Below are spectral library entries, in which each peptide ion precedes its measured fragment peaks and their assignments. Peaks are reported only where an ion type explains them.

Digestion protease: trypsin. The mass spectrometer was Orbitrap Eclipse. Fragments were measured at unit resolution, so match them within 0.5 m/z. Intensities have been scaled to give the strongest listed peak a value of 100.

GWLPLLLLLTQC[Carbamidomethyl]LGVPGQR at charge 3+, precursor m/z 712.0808
{1120.71, 10} [b10]
{1020.78, 28} [b9 isotope]
{1019.79, 39} [b9]
{907.68, 37} [b8 isotope]
{906.68, 69} [b8]
{887.50, 49} [y8 isotope]
{886.52, 100} [y8]
{869.58, 6} [y8-17]
{794.58, 18} [b7 isotope]
{793.59, 37} [b7]
{761.54, 15} [b13^2]
{680.55, 7} [b6]
{613.38, 8} [y6]
{510.60, 31} [b9^2]
{454.01, 32} [b8^2]
{443.88, 20} [y8^2]
{303.24, 6} [y2]
{244.23, 7} [b2]
Conf.: almost certain

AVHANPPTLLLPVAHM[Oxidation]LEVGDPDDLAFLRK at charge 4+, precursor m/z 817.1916
{1126.99, 32} [y20^2]
{1075.74, 33} [y9 isotope]
{1074.75, 49} [y9]
{1070.41, 100} [y19^2]
{1015.66, 31} [b10 isotope]
{1014.69, 66} [b10]
{1010.93, 30} [b19^2]
{925.52, 96} [y25^3]
{902.61, 37} [b9 isotope]
{901.64, 63} [b9]
{862.52, 34} [y7]
{840.33, 36} [b16^2]
{747.53, 31} [y6]
{714.10, 29} [y19^3]
{635.53, 26} [y5 isotope]
{634.52, 70} [y5]
{564.53, 32} [b11^2]
{563.59, 28} [y4]
{538.02, 79} [y9^2]
{493.31, 47} [b5]
{308.24, 34} [b3]
{120.10, 30} [immonium F]
Conf.: almost certain

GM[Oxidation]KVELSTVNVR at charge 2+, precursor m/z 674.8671
{1017.73, 28} [y9 isotope]
{1016.76, 74} [y9]
{918.61, 56} [y8 isotope]
{917.60, 100} [y8]
{789.61, 16} [y7 isotope]
{788.60, 51} [y7]
{588.50, 18} [y5]
{572.76, 39} [y10^2]
{544.27, 16} [b5-17]
{432.26, 28} [b4]
{333.23, 21} [b3]
{205.03, 18} [b2]
{175.13, 28} [y1]
Conf.: almost certain